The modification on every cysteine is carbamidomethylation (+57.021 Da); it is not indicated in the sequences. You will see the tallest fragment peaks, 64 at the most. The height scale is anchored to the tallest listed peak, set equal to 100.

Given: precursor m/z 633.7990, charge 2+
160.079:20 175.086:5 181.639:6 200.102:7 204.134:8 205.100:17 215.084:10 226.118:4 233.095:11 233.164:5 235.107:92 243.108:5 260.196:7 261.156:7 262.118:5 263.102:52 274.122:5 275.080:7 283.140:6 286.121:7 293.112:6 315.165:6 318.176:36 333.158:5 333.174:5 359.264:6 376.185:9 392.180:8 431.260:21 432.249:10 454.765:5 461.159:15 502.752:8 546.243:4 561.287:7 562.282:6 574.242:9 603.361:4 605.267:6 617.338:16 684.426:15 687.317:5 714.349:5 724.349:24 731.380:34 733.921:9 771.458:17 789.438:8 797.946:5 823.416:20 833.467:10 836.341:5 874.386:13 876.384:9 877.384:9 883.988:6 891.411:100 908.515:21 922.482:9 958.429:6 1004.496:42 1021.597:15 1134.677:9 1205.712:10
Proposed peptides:
1) DFICNWLGNK 99%
Formula: C57H83N15O16S
Theoretical neutral mass: 1265.5863 Da
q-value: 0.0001
Source protein: Carboxypeptidase Y (PRC1, P00729)
Observed mass: 1265.583 Da
Order not fixed by the main ion series: D1-F2, N9-K10
Interpreted peaks:
- a(2), 235.11
- y(2), 261.16
- b(2), 263.10
- IC internal, 274.12
- CN internal, 275.08
- y(3), 318.18
- b(3), 376.19
- y(4), 431.26
- CNW internal, 461.16
- y(8)^2, 502.75
- ICNW internal, 574.24
- y(5), 617.34
- y(6)-17, 714.35
- y(6), 731.38
- b(6), 836.34
- y(7)-17, 874.39
- y(7), 891.41
- y(8), 1004.50
Probable co-eluting peptide: NTFNQVGDVVVYEVEGK/3 at m/z 632.98, with y(2) 204.13, y(3) 333.17, y(5) 561.29, b(5) 605.27, y(6) 724.35, y(7) 823.42, b(8) 876.38, y(8) 922.48

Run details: Organism(s): Saccharomyces cerevisiae. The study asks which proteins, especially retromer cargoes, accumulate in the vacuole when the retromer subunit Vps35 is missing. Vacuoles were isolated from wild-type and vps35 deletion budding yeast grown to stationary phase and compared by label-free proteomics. Sample conditions: strain: BY4741; material: isolated vacuoles; genotype: vps35 deletion; time: stationary phase. The sample was digested using trypsin. Run on Orbitrap Eclipse, fragmented with HCD.